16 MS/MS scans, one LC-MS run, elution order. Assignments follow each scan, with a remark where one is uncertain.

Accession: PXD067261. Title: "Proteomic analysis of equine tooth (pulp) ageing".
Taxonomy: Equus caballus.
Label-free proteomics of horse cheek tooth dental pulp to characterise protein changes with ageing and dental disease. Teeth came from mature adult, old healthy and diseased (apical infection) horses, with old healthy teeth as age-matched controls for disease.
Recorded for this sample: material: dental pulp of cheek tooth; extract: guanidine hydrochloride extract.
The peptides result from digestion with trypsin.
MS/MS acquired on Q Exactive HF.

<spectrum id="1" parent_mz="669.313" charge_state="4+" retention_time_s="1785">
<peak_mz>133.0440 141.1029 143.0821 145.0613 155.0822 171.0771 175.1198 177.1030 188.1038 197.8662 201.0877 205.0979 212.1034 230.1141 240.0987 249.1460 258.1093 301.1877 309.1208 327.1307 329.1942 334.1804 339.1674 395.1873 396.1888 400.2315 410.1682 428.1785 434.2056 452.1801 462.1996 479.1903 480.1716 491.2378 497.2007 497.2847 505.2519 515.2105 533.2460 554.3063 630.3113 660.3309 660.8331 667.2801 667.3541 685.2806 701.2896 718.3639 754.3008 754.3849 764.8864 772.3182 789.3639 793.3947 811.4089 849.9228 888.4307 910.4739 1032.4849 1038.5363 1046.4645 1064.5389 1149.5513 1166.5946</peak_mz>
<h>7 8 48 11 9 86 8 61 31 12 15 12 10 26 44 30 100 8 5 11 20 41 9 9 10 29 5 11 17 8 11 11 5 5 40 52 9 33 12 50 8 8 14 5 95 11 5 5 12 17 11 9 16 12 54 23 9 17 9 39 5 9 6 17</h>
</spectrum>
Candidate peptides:
1. GFP[Oxidation]GSP[Oxidation]GSP[Oxidation]GSP[Oxidation]GPAGHQGAVGSP[Oxidation]GPAGPR (likely)
Peak annotations:
143.0821  int P[Oxidation]G-CO
145.0613  int GS
155.0822  int GP
171.0771  int P[Oxidation]G
175.1198  y1
177.1030  a2
201.0877  int SP[Oxidation]
205.0979  b2
240.0987  int P[Oxidation]GS-H2O
249.1460  y5²⁺
258.1093  int P[Oxidation]GS
329.1942  y3
334.1804  y7²⁺
339.1674  int P[Oxidation]GPA
396.1888  int P[Oxidation]GPAG
400.2315  y4
428.1785  int P[Oxidation]GSP[Oxidation]G
434.2056  a5
462.1996  b5
491.2378  int PAGHQ
497.2847  y5
515.2105  int P[Oxidation]GSP[Oxidation]GS
533.2460  int P[Oxidation]GPAGH
554.3063  y6
667.3541  y7
701.2896  b8-H2O
754.3849  y8
764.8864  y17²⁺
793.3947  y18²⁺
811.4089  y9
849.9228  y19²⁺
910.4739  y10
1038.5363  y12
1166.5946  y13

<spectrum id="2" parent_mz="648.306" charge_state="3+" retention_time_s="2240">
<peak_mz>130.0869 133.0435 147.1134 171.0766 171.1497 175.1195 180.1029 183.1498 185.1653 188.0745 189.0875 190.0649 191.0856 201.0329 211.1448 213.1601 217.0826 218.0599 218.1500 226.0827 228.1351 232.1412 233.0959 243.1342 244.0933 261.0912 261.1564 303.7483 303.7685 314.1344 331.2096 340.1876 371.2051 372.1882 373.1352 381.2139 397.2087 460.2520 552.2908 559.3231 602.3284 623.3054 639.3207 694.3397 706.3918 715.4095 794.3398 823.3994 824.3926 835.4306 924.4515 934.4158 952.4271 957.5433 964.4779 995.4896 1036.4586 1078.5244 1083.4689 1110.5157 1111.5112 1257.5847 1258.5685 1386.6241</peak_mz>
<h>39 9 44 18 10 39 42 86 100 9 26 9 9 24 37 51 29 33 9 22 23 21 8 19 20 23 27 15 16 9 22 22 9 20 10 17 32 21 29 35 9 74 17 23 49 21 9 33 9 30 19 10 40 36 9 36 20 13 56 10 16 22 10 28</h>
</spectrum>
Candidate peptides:
1. GC[Carbamidomethyl]QPIEFDATGNRDYAK with an M+1 precursor (probable)
Molecular formula: C82H124N24O29S; Cleavages seen: 10 of 16
Peak annotations:
130.0869  y1-NH3
133.0435  imm. C(cam)
147.1134  y1
190.0649  a2
218.0599  b2
218.1500  y2
381.2139  y3
823.3994  y7
924.4515  y8
934.4158  y16-NH3²⁺
995.4896  y9
1110.5157  y10
1111.5112  y10 isotope
1257.5847  y11
1386.6241  y12

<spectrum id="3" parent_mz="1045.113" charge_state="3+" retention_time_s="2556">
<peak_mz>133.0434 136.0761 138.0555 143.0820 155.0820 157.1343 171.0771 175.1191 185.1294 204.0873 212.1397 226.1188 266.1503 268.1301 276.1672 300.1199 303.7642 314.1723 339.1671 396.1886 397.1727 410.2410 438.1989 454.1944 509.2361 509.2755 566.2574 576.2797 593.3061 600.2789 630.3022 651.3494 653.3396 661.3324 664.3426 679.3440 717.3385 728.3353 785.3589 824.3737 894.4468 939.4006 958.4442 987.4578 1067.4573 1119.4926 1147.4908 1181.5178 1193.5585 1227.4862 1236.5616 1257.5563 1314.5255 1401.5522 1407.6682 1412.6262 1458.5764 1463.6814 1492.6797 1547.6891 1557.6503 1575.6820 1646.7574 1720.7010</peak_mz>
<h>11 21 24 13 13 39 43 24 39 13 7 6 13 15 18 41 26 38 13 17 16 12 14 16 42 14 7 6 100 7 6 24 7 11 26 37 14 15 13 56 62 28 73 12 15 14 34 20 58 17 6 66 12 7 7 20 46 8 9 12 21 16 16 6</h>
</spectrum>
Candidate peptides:
1. ALEVEEC[Carbamidomethyl]RC[Carbamidomethyl]PPAYVGSSC[Carbamidomethyl]QDC[Carbamidomethyl]APGYTR with an M+1 precursor (confident)
Molecular formula: C128H198N38O46S4; Cleavages seen: 17 of 26
Peak annotations:
133.0434  imm. C(cam)
136.0761  imm. Y
155.0820  int PG
157.1343  a2
175.1191  y1
185.1294  b2
226.1188  int APG
266.1503  int PPA
276.1672  y2
314.1723  b3
576.2797  y5-NH3
593.3061  y5
664.3426  y6
824.3737  y7
939.4006  y8
987.4578  b8
1067.4573  y9
1119.4926  a9
1147.4908  b9
1227.4862  y10
1314.5255  y11
1401.5522  y12
1412.6262  b12
1458.5764  y13
1557.6503  y14
1575.6820  b13
1720.7010  y15

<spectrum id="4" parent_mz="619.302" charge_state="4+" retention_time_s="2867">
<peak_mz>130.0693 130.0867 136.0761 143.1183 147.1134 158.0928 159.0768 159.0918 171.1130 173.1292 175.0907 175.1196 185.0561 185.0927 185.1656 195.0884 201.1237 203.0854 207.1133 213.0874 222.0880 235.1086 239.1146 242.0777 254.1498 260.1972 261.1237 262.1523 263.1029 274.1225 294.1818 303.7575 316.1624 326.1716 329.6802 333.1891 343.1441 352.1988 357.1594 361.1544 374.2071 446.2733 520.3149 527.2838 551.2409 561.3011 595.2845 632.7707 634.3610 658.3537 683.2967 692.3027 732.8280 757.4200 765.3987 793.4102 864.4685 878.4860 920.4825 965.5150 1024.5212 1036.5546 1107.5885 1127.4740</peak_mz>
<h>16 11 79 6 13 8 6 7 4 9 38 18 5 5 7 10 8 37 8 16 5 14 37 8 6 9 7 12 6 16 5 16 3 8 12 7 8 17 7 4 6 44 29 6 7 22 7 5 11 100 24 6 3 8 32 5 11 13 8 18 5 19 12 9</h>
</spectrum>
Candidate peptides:
1. THIQDNHDGTYTVAYVPDLTGR with an M+1 precursor (confident)
Molecular formula: C107H161N31O37; Cleavages seen: 11 of 21
Peak annotations:
136.0761  imm. Y
143.1183  int VA-CO
158.0928  y1-NH3
159.0768  int GT
171.1130  int VA
173.1292  int TV-CO
175.1196  y1
185.0927  int PD-CO
201.1237  int TV
207.1133  int AY-CO
213.0874  int PD
235.1086  int AY
239.1146  b2
316.1624  y3-NH3
326.1716  int PDL
329.6802  y6²⁺
333.1891  y3
352.1988  b3
446.2733  y4
551.2409  b10-H2O²⁺
561.3011  y5
595.2845  b5
632.7707  b11-H2O²⁺
658.3537  y6
683.2967  b12-H2O²⁺
692.3027  b12²⁺
732.8280  b13-H2O²⁺
757.4200  y7
920.4825  y8

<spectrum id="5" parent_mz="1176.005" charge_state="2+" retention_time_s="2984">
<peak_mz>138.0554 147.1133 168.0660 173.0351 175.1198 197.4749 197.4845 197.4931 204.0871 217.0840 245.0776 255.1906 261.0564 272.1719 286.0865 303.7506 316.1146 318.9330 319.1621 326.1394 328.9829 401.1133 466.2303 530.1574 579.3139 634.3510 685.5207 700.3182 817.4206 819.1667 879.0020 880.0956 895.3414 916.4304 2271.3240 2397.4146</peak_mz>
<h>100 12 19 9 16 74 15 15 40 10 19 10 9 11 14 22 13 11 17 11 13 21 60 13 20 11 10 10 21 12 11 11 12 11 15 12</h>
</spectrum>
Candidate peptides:
1. C[Pyro-carbamidomethyl]AADESAENC[Carbamidomethyl]DKSLHTLFGDK (possible)
Peak annotations:
147.1133  y1
286.0865  b3
316.1146  int ADE
319.1621  y3
401.1133  b4
466.2303  y4
530.1574  b5
579.3139  y5
817.4206  y7

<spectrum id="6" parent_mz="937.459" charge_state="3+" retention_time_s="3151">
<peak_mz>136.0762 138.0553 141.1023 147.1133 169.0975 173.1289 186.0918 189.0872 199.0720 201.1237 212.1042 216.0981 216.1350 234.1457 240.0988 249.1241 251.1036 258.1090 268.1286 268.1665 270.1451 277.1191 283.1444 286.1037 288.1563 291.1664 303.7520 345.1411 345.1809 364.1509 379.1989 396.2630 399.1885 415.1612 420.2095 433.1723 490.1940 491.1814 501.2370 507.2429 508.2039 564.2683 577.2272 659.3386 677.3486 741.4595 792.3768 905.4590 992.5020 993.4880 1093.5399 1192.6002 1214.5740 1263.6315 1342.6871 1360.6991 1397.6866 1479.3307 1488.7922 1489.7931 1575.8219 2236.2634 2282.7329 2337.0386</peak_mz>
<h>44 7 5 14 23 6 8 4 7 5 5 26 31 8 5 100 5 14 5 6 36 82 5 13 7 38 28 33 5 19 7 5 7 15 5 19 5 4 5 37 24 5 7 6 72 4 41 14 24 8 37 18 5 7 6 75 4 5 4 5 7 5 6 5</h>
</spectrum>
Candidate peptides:
1. FESSLYSQEYSKPAVTSLN[Deamidated]GLSEGSK with an M+1 precursor (probable)
Molecular formula: C123H189N29O46; Cleavages seen: 16 of 25
Peak annotations:
136.0762  imm. Y
141.1023  int PA-CO
147.1133  y1
169.0975  int PA
173.1289  int SL-CO
189.0872  int TS
201.1237  int SL
216.0981  int SQ
216.1350  y2-H2O
234.1457  y2
240.0988  int QE-H2O
249.1241  a2
251.1036  int YS
258.1090  int QE
268.1665  int PAV
270.1451  int SSL-H2O
277.1191  b2
288.1563  int SSL
291.1664  y3
345.1411  int SQE
364.1509  b3
379.1989  int YSK
396.2630  int KPAV
420.2095  y4
433.1723  b4-H2O
507.2429  y5
508.2039  int YSQE
564.2683  b5
659.3386  y7-H2O
677.3486  y7
792.3768  y8
905.4590  y9
1093.5399  y11
1192.6002  y12
1342.6871  y14-H2O
1360.6991  y14
1488.7922  y15
1489.7931  y15 isotope
1575.8219  y16

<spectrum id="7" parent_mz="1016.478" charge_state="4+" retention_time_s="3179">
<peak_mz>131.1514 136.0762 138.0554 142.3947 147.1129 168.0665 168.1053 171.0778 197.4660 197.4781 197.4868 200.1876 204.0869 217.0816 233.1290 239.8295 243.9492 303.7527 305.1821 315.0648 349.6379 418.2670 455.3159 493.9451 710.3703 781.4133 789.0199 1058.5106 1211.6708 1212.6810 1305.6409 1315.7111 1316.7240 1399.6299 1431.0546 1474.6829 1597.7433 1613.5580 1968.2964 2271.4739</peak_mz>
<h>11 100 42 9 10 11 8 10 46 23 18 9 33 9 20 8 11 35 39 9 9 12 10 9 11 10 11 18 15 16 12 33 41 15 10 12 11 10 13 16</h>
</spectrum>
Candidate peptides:
1. TDITTKSPSDSSYPYETIEKTTESPEDGGYAYEITGK with an M+2 precursor (possible)
Peak annotations:
136.0762  imm. Y
147.1129  y1
217.0816  b2
305.1821  y3
418.2670  y4
710.3703  y6
781.4133  y7
1058.5106  y10
1399.6299  y13

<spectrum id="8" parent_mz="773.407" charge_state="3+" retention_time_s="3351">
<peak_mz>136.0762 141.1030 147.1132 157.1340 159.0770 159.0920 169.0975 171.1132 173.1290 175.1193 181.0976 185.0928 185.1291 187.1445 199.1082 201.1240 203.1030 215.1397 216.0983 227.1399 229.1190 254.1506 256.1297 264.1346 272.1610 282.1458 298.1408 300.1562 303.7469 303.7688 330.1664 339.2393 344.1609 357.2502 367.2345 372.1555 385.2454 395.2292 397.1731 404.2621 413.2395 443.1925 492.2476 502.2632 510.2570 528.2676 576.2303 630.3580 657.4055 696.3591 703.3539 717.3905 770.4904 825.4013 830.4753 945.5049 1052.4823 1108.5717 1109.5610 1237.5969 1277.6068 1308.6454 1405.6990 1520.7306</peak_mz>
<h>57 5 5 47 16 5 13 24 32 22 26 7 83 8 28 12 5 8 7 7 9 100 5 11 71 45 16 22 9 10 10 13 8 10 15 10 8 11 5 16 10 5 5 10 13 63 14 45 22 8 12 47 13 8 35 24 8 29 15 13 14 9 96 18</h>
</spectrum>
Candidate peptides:
1. LASLPTTLDPAEYDISPETRK with an M+1 precursor (confident)
Molecular formula: C102H165N25O36; Cleavages seen: 13 of 20
Peak annotations:
136.0762  imm. Y
141.1030  int PA-CO
147.1132  y1
157.1340  a2
159.0770  int AS
169.0975  int PA
171.1132  int PT-CO
173.1290  int SL-CO
181.0976  int PT-H2O
185.0928  int SP
185.1291  b2
187.1445  int TL-CO
199.1082  int PT
201.1240  int SL
203.1030  int TT
215.1397  int TL
229.1190  int LD
254.1506  b3-H2O
272.1610  b3
282.1458  int PTT-H2O
298.1408  int PAE
300.1562  int PTT
330.1664  int TLD
357.2502  a4
367.2345  b4-H2O
385.2454  b4
404.2621  y3
413.2395  int LPTT
528.2676  int PTTLD
576.2303  int PAEYD
630.3580  y5
703.3539  y12²⁺
717.3905  y6
830.4753  y7
945.5049  y8
1108.5717  y9
1308.6454  y11
1405.6990  y12
1520.7306  y13

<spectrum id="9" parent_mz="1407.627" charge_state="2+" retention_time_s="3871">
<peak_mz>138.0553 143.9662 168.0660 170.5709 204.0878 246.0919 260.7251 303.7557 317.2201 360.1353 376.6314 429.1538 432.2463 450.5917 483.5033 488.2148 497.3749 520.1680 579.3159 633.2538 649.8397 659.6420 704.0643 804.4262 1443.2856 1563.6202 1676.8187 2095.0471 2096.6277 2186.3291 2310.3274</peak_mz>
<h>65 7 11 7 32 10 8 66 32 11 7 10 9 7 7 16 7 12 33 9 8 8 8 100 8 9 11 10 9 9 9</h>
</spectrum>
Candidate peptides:
1. NMNC[Carbamidomethyl]IEM[Oxidation]GGNPLENSGFQPGAFDGLK with an M+1 precursor (likely)
2. NMNC[Carbamidomethyl]IEMGGNP[Oxidation]LENSGFQPGAFDGLK with an M+1 precursor (unlikely)
Same sequence; the site is what is uncertain.
Peak annotations, taking the likeliest candidate:
246.0919  b2
317.2201  y3
360.1353  b3
432.2463  y4
488.2148  int PGAFD
520.1680  b4
579.3159  y5
633.2538  b5
804.4262  y8
1676.8187  y16

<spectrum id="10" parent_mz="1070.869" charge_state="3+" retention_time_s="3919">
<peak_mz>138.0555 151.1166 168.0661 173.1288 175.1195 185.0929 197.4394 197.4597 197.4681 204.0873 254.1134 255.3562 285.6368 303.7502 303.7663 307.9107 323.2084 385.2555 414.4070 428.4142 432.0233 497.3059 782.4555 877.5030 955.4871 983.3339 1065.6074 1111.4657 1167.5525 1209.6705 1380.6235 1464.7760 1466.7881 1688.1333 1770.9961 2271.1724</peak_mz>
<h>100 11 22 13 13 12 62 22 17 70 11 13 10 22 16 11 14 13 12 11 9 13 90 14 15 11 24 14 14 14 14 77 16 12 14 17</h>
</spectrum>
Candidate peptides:
1. AN[Deamidated]NNIDAQEASIMVSVSPSAGSPSVPGGSVPIR with an M+1 precursor (unlikely)
2. ANN[Deamidated]NIDAQEASIMVSVSPSAGSPSVPGGSVPIR with an M+1 precursor (unlikely)
3. ANNN[Deamidated]IDAQEASIMVSVSPSAGSPSVPGGSVPIR with an M+1 precursor (unlikely)
Peak annotations, taking the likeliest candidate:
175.1195  y1
385.2555  y3
782.4555  y8
1065.6074  y11
1111.4657  b11-H2O
1209.6705  y13
1464.7760  y16

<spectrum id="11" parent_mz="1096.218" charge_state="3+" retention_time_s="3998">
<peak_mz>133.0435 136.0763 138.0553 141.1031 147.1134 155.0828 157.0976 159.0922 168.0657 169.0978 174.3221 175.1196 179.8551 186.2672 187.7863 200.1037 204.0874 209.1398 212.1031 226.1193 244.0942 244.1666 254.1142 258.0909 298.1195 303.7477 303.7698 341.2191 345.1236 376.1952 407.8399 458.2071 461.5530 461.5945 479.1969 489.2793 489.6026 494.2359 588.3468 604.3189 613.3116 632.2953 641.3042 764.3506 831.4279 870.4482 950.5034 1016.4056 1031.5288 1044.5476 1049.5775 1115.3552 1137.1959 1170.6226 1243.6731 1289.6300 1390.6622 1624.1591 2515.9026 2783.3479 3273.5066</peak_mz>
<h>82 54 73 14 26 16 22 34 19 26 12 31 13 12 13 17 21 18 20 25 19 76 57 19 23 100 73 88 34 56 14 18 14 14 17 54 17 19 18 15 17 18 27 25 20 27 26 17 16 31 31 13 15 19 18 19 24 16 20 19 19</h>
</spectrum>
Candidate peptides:
1. LNEHFPLVVWQTGSGTQTNMNVNEVISNR with an M+2 precursor (probable)
Molecular formula: C142H222N42O46S; Cleavages seen: 12 of 28
Peak annotations:
159.0922  imm. W
175.1196  y1
376.1952  y3
489.2793  y4
494.2359  b4
588.3468  y5
613.3116  a5
641.3042  b5
831.4279  y7
950.5034  b8
1044.5476  y9
1049.5775  b9
1289.6300  y11
1390.6622  y12

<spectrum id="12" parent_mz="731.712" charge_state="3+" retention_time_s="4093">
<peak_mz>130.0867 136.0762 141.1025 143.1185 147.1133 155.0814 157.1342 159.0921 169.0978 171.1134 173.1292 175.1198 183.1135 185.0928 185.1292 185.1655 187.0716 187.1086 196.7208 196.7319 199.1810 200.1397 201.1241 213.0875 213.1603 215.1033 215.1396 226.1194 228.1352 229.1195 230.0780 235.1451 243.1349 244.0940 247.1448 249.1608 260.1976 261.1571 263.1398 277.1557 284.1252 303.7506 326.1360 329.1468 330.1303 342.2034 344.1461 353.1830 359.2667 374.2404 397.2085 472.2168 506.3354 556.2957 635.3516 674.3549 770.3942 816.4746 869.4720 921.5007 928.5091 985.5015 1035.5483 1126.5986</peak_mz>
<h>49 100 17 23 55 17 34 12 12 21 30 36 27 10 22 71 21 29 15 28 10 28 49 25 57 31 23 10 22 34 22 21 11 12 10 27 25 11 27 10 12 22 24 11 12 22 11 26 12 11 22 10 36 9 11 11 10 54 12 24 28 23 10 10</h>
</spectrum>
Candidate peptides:
1. IVEVDVDADSLNSNDVFVLK with an M+2 precursor (confident)
Molecular formula: C96H155N23O35; Cleavages seen: 10 of 19
Peak annotations:
130.0867  y1-NH3
147.1133  y1
185.1655  a2
213.1603  b2
260.1976  y2
326.1360  int EVD-H2O
329.1468  int NDV
330.1303  int DVD
342.2034  b3
344.1461  int EVD
359.2667  y3
506.3354  y4
556.2957  b5
770.3942  b7
921.5007  y8
1035.5483  y9

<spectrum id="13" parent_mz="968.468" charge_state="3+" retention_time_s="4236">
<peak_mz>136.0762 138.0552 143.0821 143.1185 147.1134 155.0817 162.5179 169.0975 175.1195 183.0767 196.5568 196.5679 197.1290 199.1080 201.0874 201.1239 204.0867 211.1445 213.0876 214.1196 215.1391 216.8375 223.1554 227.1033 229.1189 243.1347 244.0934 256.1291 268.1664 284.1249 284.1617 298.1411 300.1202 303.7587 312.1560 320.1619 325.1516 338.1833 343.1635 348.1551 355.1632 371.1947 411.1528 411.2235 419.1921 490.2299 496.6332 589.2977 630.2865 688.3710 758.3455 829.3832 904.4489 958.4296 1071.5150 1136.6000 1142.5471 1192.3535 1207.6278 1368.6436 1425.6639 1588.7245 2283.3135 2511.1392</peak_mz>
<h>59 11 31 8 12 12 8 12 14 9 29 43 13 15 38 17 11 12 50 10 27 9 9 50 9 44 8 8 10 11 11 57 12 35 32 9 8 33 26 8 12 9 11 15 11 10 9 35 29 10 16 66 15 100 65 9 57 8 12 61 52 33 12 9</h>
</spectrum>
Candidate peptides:
1. AAAEFVVESPDVVYGPEAIEAQYEYR with an M+1 precursor (confident)
Molecular formula: C132H192N30O44; Cleavages seen: 18 of 25
Peak annotations:
136.0762  imm. Y
143.0821  b2
155.0817  int GP
175.1195  y1
183.0767  int AE-H2O
199.1080  int PE-CO
201.0874  int AE
201.1239  int VE-CO
213.0876  int PD
214.1196  b3
215.1391  int IE-CO
227.1033  int PE
229.1189  int VE
243.1347  int IE
284.1249  int GPE
298.1411  int PEA
300.1202  int SPD
312.1560  int PDV
320.1619  int VYG
325.1516  b4-H2O
338.1833  y2
343.1635  b4
348.1551  int AEF
355.1632  int GPEA
411.2235  int PDVV
419.1921  int AAEF
490.2299  b5
589.2977  b6
630.2865  y4
688.3710  b7
758.3455  y5
829.3832  y6
904.4489  b9
958.4296  y7
1071.5150  y8
1142.5471  y9
1368.6436  y11
1425.6639  y12
1588.7245  y13

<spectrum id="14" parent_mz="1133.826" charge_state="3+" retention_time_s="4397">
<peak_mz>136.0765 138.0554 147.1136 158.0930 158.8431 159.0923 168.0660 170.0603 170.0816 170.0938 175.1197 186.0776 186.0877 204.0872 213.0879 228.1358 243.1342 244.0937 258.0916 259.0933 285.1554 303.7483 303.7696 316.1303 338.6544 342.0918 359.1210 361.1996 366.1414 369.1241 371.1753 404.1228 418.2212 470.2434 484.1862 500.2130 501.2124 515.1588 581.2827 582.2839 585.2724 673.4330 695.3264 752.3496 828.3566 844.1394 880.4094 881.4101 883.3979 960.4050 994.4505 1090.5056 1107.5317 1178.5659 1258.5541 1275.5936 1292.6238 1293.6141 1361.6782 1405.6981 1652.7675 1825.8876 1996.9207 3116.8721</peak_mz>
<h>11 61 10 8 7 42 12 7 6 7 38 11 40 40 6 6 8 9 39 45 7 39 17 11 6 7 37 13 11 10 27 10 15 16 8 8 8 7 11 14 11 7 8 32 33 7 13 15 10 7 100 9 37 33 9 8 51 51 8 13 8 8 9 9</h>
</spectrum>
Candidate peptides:
1. GQWEC[Carbamidomethyl]DQEPC[Carbamidomethyl]LVDQDMINAINQGNYGWR with an M+3 precursor (probable)
Molecular formula: C143H210N42O49S3; Cleavages seen: 14 of 27
Peak annotations:
136.0765  imm. Y
158.0930  a2
159.0923  imm. W
175.1197  y1
186.0877  b2
228.1358  int IN
244.0937  int DQ
258.0916  int PC[Carbamidomethyl]
316.1303  int WE
359.1210  int DQD
361.1996  y2
371.1753  int PC[Carbamidomethyl]L
404.1228  int C[Carbamidomethyl]DQ
418.2212  y3
470.2434  int PC[Carbamidomethyl]LV
484.1862  b4-NH3
501.2124  b4
581.2827  y4
582.2839  y4 isotope
585.2724  int PC[Carbamidomethyl]LVD
695.3264  y5
752.3496  y6
880.4094  y7
881.4101  y15-H2O²⁺
994.4505  y8
1090.5056  y9-NH3
1107.5317  y9
1178.5659  y10
1275.5936  y11-NH3
1292.6238  y11
1405.6981  y12

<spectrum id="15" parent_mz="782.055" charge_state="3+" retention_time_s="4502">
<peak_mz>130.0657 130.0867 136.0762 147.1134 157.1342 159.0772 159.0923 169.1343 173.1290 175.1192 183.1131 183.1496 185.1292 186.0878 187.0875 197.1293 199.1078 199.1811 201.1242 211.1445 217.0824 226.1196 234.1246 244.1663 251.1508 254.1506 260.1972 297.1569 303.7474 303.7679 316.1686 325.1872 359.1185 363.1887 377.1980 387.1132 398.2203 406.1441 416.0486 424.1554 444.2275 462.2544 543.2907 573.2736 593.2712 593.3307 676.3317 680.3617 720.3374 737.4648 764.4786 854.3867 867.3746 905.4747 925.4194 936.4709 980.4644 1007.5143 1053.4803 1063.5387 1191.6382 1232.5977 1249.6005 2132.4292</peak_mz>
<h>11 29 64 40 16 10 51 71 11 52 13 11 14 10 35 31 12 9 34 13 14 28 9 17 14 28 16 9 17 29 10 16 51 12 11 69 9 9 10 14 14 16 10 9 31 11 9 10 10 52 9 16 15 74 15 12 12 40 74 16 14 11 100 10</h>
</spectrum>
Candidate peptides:
1. LAMQEFM[Oxidation]ILPVGAANFSEAMR with an M+2 precursor (confident)
Molecular formula: C103H164N26O30S3; Cleavages seen: 14 of 20
Peak annotations:
157.1342  a2
175.1192  y1
185.1292  b2
254.1506  int PVG
316.1686  b3
325.1872  int PVGA
377.1980  y3
406.1441  int EFM[Oxidation]-H2O
424.1554  int EFM[Oxidation]
444.2275  b4
573.2736  b5
593.2712  y5
676.3317  y18³⁺
720.3374  b6
854.3867  y7
867.3746  b7
925.4194  y8
980.4644  b8
1053.4803  y10
1249.6005  y12

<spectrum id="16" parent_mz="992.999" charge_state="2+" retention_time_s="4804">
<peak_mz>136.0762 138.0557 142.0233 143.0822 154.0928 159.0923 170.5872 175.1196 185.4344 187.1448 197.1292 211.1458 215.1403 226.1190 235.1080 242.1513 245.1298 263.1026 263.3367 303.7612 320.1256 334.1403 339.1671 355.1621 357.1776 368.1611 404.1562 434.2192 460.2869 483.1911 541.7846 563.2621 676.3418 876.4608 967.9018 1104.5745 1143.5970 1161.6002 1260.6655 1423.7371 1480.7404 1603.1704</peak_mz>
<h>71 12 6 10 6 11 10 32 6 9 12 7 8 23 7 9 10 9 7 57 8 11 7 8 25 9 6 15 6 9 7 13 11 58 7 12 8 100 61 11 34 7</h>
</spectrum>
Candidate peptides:
1. AAVDFGYVGIDSILEQMR with an M+1 precursor (confident)
Molecular formula: C88H138N22O28S; Cleavages seen: 13 of 17
Peak annotations:
136.0762  imm. Y
143.0822  b2
175.1196  y1
235.1080  int DF-CO
242.1513  b3
263.1026  int DF
320.1256  int DFG
339.1671  b4-H2O
357.1776  b4
368.1611  int FGY
434.2192  y3
483.1911  int DFGY
563.2621  y4
676.3418  y5
876.4608  y7
1104.5745  y9
1143.5970  y10-H2O
1161.6002  y10
1260.6655  y11
1423.7371  y12
1480.7404  y13